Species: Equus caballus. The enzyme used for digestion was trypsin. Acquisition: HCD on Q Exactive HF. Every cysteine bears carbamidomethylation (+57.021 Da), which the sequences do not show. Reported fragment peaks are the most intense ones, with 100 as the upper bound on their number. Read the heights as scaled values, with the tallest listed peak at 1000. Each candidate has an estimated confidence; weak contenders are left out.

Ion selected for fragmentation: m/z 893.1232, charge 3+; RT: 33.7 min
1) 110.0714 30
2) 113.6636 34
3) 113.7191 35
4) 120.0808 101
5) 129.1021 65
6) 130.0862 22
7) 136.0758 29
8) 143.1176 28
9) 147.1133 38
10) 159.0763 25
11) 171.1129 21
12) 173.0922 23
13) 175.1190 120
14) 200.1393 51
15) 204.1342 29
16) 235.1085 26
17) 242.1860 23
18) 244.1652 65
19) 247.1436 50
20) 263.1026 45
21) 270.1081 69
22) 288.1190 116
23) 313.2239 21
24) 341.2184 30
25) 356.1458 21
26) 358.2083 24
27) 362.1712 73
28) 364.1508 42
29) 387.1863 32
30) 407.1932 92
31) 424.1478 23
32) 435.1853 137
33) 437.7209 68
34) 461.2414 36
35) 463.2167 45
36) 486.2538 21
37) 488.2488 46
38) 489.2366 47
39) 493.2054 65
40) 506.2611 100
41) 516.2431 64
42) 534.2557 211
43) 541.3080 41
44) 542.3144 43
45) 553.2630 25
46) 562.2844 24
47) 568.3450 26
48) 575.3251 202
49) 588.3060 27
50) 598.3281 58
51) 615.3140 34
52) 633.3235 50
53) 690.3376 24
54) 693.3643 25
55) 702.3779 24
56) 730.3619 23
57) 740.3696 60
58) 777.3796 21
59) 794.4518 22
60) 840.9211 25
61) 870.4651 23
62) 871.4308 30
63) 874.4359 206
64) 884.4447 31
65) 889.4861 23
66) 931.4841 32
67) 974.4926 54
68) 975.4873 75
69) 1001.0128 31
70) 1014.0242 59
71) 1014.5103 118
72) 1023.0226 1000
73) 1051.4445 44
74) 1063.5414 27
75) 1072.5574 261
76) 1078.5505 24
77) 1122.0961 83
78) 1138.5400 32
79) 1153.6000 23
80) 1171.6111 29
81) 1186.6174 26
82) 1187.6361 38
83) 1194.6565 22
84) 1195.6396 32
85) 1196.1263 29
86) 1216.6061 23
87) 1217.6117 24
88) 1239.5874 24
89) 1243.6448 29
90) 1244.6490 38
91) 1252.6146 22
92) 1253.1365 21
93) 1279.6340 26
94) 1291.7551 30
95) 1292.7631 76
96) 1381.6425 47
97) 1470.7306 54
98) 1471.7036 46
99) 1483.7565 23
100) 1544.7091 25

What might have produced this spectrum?
ATDFVVPGPGRVEITYTPSDGSQKR
Assignment confidence: secure

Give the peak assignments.
120.0808 = F immonium | 136.0758 = Y immonium | 173.0922 = b2 | 175.1190 = y1 | 235.1085 = internal DF-CO | 247.1436 = internal FV | 263.1026 = internal DF | 270.1081 = b3-H2O | 288.1190 = b3 | 362.1712 = internal DFV | 364.1508 = internal TDF | 407.1932 = a4 | 435.1853 = b4 | 437.7209 = y8(2+) | 461.2414 = internal DFVV | 463.2167 = internal TDFV | 488.2488 = y9(2+) | 506.2611 = a5 | 516.2431 = b5-H2O | 534.2557 = b5 | 575.3251 = y5 | 615.3140 = b6-H2O | 633.3235 = b6 | 777.3796 = y7 | 874.4359 = y8 | 884.4447 = b9 | 974.4926 = y18(2+) | 975.4873 = y9 | 1014.0242 = y19-H2O(2+) | 1014.5103 = y19-NH3(2+) | 1023.0226 = y19(2+) | 1063.5414 = y20-H2O(2+) | 1072.5574 = y20(2+) | 1122.0961 = y21(2+) | 1138.5400 = y10 | 1186.6174 = y22-H2O(2+) | 1195.6396 = y22(2+) | 1239.5874 = y11 | 1253.1365 = y23(2+)